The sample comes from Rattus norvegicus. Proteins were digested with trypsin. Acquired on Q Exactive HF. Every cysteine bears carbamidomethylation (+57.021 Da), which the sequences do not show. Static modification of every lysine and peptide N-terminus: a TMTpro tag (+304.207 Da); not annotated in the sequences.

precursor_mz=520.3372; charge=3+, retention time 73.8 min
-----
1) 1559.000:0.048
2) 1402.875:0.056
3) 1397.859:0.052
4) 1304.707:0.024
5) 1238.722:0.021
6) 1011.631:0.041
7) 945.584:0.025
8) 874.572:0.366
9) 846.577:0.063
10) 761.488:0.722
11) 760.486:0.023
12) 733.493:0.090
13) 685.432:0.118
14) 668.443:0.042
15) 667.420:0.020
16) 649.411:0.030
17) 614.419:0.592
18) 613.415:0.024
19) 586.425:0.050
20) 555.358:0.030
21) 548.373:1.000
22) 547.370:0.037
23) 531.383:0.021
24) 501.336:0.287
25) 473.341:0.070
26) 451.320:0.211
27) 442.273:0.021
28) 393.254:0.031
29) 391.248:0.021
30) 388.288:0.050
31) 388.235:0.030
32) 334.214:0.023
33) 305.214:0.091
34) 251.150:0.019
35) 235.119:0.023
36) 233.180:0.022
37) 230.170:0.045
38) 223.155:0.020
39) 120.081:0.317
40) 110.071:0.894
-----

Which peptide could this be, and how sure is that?
1) PVIFLHPK, 0.99

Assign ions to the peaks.
110.071 (imm H); 120.081 (imm F); 223.155 (int. LH-CO); 235.119 (int. HP); 251.150 (int. LH); 305.214 (intact tag); 391.248 (y_4-NH3 2+); 451.320 (y_1); 473.341 (a_2); 501.336 (b_2); 548.373 (y_2); 586.425 (a_3); 614.419 (b_3); 667.420 (y_3-H2O); 685.432 (y_3); 733.493 (a_4); 761.488 (b_4); 846.577 (a_5); 874.572 (b_5); 945.584 (y_5); 1011.631 (b_6); 1559.000 (p)